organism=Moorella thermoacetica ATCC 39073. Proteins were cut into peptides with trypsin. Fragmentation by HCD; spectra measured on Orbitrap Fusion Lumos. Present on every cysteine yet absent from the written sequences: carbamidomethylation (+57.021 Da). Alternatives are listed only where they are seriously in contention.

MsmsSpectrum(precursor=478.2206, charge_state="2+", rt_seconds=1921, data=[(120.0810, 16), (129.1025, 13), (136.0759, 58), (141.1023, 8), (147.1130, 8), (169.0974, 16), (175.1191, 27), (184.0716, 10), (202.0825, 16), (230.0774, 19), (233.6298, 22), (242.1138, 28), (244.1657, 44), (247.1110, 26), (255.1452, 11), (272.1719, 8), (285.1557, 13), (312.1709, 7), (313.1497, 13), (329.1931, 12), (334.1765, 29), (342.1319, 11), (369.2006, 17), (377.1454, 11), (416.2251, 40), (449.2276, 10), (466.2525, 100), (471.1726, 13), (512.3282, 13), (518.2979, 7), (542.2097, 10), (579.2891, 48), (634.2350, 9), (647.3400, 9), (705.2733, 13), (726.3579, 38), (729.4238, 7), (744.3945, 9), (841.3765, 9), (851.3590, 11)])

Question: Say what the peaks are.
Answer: y1 +R at 175.1191, y2 +P at 272.1719, y3 +G at 329.1931, y4 +S at 416.2251, y5 +Y at 579.2891, y6 +F at 726.3579, y7 +D at 841.3765, b2 +ND at 230.0774, b3 +F at 377.1454, y2-NH3 at 255.1452, a2 at 202.0825, internal-SGP at 242.1138, imm. F at 120.0810, imm. Y at 136.0759

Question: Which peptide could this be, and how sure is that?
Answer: NDFYSGPR
Confidence in the match: probable
Runners-up: -
Another precursor seems to contribute: APDEEYYVPGHR/3 at m/z 478.22, with b2 at 169.0974, y3 at 369.2006, y4 at 466.2525, b5 at 542.2097, b6 at 705.2733